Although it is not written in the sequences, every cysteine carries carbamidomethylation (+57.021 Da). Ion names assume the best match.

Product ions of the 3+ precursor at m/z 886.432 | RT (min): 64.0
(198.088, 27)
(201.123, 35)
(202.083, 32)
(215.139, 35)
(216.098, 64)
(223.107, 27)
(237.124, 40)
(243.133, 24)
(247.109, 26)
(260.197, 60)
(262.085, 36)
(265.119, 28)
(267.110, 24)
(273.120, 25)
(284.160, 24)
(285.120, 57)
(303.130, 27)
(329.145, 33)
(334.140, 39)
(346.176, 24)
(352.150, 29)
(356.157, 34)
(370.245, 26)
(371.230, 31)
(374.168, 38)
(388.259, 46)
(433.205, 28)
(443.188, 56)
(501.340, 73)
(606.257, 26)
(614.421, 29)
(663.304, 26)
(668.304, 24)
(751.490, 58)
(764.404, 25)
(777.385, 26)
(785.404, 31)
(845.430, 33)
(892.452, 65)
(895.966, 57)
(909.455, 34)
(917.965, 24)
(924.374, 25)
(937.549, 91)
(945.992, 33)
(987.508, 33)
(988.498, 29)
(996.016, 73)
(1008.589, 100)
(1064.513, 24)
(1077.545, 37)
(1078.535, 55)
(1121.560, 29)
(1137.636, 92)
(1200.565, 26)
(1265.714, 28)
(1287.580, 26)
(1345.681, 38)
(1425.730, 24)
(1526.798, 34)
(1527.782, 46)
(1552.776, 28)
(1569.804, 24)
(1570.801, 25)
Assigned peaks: -
Peptide matches: unidentified

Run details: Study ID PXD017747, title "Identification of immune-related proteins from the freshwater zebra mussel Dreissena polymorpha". The sample was taken from Dreissena polymorpha. Hemolymph centrifuged into hemocytes (Tri-reagent extraction) and plasma (acetone precipitation); short SDS-PAGE migration, single band, trypsin digestion; nanoLC C18 90 min gradient, Q Exactive HF data-dependent Top20, spectral counting. For digestion, trypsin was used. The instrument in this experiment was Q Exactive HF.